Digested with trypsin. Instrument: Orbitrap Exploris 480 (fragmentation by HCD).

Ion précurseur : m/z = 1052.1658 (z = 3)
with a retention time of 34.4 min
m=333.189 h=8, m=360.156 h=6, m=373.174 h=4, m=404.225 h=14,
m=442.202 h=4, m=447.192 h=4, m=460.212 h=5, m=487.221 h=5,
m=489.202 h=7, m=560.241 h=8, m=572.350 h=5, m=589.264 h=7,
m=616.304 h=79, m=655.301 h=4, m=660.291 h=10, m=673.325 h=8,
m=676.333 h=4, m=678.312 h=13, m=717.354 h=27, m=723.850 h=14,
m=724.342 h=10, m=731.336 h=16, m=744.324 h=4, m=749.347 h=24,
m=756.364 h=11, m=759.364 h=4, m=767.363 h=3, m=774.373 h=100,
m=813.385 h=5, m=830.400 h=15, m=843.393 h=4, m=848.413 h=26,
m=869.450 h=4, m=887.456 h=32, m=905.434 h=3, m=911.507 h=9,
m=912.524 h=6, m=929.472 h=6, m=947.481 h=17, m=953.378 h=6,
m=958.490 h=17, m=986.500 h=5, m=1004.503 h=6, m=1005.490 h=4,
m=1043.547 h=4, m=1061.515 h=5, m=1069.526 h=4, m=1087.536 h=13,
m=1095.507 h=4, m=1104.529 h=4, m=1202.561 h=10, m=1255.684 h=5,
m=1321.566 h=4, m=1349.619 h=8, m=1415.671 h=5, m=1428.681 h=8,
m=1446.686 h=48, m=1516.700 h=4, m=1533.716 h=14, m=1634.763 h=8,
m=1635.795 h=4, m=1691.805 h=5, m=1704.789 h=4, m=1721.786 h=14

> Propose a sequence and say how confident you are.
ATAESFAAVVGGADSVSTSPFDEALGTPDASAR (prob. 0.99)

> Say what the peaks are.
y3	333.189
int. PFD	360.156
b4	373.174
y4	404.225
b6-H2O	589.264
y6	616.304
b7-H2O	660.291
b7	678.312
y7	717.354
y14++	723.850
b8-H2O	731.336
b8	749.347
y8-H2O	756.364
y15++	767.363
y8	774.373
b9-H2O	830.400
b9	848.413
y9-H2O	869.450
y9	887.456
b10-H2O	929.472
b10	947.481
y10	958.490
b11-H2O	986.500
b11	1004.503
b12	1061.515
y11-H2O	1069.526
y11	1087.536
y23-H2O++	1095.507
y12	1202.561
y13	1349.619
b16-H2O	1415.671
y14-H2O	1428.681
y14	1446.686
y15-NH3	1516.700
y15	1533.716
y16	1634.763
y17	1721.786

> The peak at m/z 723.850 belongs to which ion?
The annotation at m/z 723.850 is y14++, which stands for the last 14 residues (PFDEALGTPDASAR), charge 2+.

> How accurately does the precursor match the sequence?
The calculated value is m/z 1052.1652, and the resulting error is +0.6 ppm.

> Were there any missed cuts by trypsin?
Zero.

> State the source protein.
Methylmalonyl-CoA mutase, beta subunit (mutA, Q1DA38), residues 324 to 356.